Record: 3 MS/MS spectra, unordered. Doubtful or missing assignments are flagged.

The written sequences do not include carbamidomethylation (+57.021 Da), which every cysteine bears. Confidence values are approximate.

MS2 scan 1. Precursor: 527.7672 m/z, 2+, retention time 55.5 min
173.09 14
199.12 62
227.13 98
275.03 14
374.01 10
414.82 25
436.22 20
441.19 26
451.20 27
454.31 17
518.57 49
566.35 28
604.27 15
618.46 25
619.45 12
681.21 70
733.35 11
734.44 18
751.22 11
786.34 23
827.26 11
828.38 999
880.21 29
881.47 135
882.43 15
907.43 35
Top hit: LLFETM[Oxidation]ER
Confidence in the match: secure
Other possibilities: none
Assignments: y3 (451.20) | y5 (681.21) | y6 (828.38) | y6²⁺ (414.82) | b2 (227.13) | b5 (604.27) | b7 (880.21) | a2 (199.12) | p-H2O²⁺ (518.57)

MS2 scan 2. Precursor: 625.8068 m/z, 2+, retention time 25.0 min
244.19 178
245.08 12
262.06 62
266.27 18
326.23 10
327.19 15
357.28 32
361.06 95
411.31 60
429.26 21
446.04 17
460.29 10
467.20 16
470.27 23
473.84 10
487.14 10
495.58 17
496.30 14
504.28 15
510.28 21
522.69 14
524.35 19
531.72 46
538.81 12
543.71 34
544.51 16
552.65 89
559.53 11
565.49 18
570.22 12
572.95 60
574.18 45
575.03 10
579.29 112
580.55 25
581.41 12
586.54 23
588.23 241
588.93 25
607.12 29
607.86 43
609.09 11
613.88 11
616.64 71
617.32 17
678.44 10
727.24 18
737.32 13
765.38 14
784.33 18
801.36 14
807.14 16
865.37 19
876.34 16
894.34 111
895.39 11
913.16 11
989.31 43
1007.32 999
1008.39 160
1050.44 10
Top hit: unassigned

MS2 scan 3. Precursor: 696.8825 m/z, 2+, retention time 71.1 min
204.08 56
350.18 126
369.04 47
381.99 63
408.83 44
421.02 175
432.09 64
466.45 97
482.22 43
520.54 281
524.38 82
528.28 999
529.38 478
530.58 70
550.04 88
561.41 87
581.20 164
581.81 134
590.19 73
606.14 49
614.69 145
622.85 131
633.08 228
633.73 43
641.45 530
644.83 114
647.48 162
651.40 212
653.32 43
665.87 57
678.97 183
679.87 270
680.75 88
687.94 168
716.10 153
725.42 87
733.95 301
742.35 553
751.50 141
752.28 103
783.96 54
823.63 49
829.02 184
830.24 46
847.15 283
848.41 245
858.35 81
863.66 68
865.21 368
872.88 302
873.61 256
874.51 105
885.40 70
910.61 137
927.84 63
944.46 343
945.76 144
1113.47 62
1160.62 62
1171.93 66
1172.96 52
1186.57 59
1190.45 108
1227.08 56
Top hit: unidentified

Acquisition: Sample source (organism): Homo sapiens. Recorded for this sample: material: cultured cells; health: colorectal cancer; mixed cell lines: SW480 (non-metastatic) and SW620 (metastatic). Proteolytic enzyme: trypsin. Data were collected on LTQ Orbitrap Velos. Low-resolution MS/MS; allow 0.5 m/z on fragment masses.